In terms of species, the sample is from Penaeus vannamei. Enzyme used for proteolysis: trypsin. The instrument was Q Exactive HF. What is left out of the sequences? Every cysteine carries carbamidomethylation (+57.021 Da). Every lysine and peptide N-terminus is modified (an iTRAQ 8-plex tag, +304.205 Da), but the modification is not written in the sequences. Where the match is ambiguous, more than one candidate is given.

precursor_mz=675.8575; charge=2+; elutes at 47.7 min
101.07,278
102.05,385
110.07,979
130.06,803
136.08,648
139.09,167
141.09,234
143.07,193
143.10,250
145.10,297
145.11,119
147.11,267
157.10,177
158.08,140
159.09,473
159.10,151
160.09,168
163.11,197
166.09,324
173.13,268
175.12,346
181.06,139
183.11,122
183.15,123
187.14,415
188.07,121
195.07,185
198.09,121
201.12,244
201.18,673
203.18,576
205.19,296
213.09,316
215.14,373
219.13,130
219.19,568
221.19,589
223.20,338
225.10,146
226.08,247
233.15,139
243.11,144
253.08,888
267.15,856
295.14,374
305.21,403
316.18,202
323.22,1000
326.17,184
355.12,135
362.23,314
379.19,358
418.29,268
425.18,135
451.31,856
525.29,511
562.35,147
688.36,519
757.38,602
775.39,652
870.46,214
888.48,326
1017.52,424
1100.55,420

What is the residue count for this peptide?
Its length is 9 residues.

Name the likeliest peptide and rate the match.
{"GYYSLETLT": 0.99}

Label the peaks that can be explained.
102.05	y(1)-H2O
136.08	imm(Y)
215.14	y(2)-H2O
233.15	y(2)
316.18	y(3)-H2O
362.23	b(1)
525.29	b(2)
688.36	b(3)
757.38	b(4)-H2O
775.39	b(4)
870.46	b(5)-H2O
888.48	b(5)
1017.52	b(6)
1100.55	b(7)-H2O

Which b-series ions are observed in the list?
b1, b2, b3, b4, b5 and b6.

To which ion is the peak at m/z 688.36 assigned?
m/z 688.36 is b(3): the first 3 residues (GYY), charge 1+.